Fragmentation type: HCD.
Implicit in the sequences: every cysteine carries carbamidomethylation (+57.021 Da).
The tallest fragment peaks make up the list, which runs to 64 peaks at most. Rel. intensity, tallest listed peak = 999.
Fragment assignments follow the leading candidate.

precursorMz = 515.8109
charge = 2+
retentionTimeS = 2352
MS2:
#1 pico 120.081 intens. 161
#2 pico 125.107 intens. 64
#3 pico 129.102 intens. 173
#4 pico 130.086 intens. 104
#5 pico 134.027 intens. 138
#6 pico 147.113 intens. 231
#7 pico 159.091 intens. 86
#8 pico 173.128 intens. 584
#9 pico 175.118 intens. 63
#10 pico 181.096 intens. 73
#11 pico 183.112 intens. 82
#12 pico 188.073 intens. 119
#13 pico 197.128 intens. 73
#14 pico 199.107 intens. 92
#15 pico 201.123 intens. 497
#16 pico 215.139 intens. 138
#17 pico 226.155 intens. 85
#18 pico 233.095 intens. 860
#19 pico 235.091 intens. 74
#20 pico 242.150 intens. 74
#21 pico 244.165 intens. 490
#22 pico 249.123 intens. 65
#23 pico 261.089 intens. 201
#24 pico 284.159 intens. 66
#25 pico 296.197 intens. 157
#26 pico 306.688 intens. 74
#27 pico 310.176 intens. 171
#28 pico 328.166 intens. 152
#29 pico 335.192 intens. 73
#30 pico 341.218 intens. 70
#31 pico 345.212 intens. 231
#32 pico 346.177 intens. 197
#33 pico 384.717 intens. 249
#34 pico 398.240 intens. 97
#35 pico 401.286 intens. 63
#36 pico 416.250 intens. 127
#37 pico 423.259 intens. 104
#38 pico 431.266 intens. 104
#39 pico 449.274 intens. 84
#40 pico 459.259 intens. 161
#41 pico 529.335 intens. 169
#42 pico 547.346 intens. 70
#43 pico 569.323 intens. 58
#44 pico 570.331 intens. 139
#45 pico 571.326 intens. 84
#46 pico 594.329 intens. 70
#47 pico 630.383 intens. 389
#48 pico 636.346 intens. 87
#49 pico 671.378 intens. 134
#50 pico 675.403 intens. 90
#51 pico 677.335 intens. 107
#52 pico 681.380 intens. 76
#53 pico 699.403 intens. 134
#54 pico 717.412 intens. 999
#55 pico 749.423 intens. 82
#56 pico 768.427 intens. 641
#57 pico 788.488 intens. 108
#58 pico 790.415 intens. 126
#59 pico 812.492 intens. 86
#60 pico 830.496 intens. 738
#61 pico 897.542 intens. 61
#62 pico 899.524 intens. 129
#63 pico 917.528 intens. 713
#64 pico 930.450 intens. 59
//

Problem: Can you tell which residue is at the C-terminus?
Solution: Residue: lysine (K).

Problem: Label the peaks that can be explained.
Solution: [(147.11, "y_1"), (244.17, "y_2"), (345.21, "y_3"), (416.25, "y_4"), (529.34, "y_5"), (630.38, "y_6"), (717.41, "y_7"), (830.50, "y_8"), (917.53, "y_9"), (201.12, "b_2"), (129.10, "y_1-H2O"), (130.09, "y_1-NH3"), (226.16, "y_2-H2O"), (398.24, "y_4-H2O"), (306.69, "y_6-H2O^2"), (699.40, "y_7-H2O"), (812.49, "y_8-H2O"), (899.52, "y_9-H2O"), (183.11, "b_2-H2O"), (296.20, "b_3-H2O"), (173.13, "a_2"), (181.10, "internal TP-H2O"), (197.13, "internal TL-H2O"), (199.11, "internal TP"), (215.14, "internal TL")]

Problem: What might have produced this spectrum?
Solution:
* LSLSTLATPK (0.99)

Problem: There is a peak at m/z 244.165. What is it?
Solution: Ion y_2 is the peak at m/z 244.165: the last 2 residues (PK), charge 1+.